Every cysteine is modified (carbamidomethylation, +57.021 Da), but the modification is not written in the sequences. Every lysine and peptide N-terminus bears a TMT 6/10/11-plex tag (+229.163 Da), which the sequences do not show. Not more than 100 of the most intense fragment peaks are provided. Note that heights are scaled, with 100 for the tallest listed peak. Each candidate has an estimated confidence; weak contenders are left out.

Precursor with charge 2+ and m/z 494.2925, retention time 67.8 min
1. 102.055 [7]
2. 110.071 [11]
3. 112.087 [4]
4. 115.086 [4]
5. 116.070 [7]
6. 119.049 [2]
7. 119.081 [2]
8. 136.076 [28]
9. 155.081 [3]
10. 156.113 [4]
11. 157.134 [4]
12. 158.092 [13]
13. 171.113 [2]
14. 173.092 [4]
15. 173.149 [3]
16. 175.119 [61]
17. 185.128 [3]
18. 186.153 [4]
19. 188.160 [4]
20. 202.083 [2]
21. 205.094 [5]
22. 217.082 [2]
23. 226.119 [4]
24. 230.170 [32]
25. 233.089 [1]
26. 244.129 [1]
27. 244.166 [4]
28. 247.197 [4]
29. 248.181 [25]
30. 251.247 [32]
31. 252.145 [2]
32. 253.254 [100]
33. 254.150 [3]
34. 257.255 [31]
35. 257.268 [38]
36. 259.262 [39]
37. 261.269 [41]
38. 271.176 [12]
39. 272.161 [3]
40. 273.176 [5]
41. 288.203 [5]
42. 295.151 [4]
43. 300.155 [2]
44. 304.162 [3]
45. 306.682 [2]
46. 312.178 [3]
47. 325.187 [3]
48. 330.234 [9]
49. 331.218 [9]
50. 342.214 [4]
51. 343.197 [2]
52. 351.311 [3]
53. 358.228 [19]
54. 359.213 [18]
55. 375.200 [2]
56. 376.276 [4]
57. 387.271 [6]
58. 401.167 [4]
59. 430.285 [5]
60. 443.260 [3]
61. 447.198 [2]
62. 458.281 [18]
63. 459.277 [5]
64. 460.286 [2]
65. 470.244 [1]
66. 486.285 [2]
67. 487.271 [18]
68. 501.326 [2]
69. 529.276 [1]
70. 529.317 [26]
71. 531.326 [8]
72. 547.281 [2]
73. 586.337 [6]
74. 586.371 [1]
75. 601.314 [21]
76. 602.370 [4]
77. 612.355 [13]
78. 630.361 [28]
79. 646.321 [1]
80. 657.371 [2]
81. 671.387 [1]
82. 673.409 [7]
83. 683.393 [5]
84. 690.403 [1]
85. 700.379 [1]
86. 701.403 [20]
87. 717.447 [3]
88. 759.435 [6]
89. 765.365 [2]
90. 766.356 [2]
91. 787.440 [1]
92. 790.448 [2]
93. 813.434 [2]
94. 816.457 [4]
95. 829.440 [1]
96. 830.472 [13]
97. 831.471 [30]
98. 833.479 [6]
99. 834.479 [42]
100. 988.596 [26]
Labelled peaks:
175.119: y1
230.170: whole tag
630.361: y6
601.314: b5
358.228: b2
158.092: y1-NH3
271.176: y2-NH3
330.234: a2
387.271: y3
288.203: y2
112.087: imm. R-NH3
486.285: b4
700.379: b6
Peptide candidates: {"GAGAN[+0.9840]VLR": 0.85}
Chemical formula: C39[13C]4H75N12[15N]O13
Matched intensity: 21%
Bond coverage: 5 of 7
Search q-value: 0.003
Protein match: ADP/ATP translocase (MGAL_10B012675, A0A8B6GV47)
Protein positions: 269-276
Observed mass: 986.570 Da
Order taken from the database: G1-A2, G3-A4

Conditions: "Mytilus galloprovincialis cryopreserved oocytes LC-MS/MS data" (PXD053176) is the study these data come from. In terms of species, the sample is from Mytilus galloprovincialis. Conditions of this sample: material: oocytes; multiplexed conditions: seawater control, DMSO 1.5 M, ethylene glycol 1.5 M, each cryoprotectant with flash freezing or monitored slow freezing; fraction: 3. Proteins were subjected to digestion with trypsin. Note that the instrument was LTQ Orbitrap Elite.